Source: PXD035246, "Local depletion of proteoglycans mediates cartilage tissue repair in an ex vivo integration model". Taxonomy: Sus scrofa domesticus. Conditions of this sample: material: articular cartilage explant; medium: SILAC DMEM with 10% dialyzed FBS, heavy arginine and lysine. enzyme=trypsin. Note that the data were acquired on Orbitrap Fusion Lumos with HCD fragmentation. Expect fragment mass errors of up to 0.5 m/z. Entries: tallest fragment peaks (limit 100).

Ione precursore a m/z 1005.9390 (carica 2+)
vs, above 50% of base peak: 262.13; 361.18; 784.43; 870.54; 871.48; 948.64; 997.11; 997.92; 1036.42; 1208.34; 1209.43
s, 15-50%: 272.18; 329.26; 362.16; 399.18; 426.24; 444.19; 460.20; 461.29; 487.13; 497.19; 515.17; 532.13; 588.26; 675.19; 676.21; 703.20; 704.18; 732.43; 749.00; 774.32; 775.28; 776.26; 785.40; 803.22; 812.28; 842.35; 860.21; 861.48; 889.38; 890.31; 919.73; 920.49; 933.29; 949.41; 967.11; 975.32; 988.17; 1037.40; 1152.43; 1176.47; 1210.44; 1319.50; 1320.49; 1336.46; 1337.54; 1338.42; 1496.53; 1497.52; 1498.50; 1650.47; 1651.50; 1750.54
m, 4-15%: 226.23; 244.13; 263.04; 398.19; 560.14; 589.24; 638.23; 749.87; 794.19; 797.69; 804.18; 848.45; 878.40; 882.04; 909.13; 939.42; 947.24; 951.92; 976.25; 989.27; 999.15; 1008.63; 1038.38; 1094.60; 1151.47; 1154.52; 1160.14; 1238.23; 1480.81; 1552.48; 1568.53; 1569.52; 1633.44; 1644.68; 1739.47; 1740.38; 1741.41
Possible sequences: {"DGVGDAC(cam)QGDFDADKVVDK": 0.99}
Modifications: carbamidomethylation on C7; Molecular formula: C82H127N23O34S; Calculated mass: 2009.8636 Da; Mass error: -0.1 ppm; Intensity explained: 56%; Backbone bonds with an ion: 15 of 18; From protein: Cartilage oligomeric matrix protein (COMP, A0A8D2BJ94); Location: 497-515; Protein's organism: Sus scrofa; Measured neutral mass: 2009.863 Da
Explained peaks:
- 948.64: y18++
- 997.92: prec-NH3++
- 997.11: prec-H2O++
- 870.54: y16++
- 361.18: y3
- 784.43: y14++
- 1208.34: y11
- 262.13: y2
- 1036.42: y9
- 588.26: y5
- 1496.53: y13
- 749.00: y13++
- 774.32: y7
- 1497.52: y13 isotope
- 975.32: b10
- 1336.46: y12
- 272.18: b3
- 1037.40: y9 isotope
- 515.17: b6
- 460.20: y4
- 444.19: b5
- 497.19: b6-H2O
- 803.22: b8
- 1651.50: b16 isotope
- 889.38: y8
- 703.20: y6
- 675.19: b7
- 860.21: b9
- 1650.47: b16
- 1319.50: y12-NH3
- 842.35: b9-H2O or y15++
- 362.16: y3 isotope
- 487.13: a6
- 976.25: b10 isotope
- 244.13: a3 or y2-H2O
- 1151.47: y10
- 804.18: b8 isotope
- 1740.38: y16 isotope
- 1739.47: y16
- 589.24: y5 isotope
- 1633.44: b16-NH3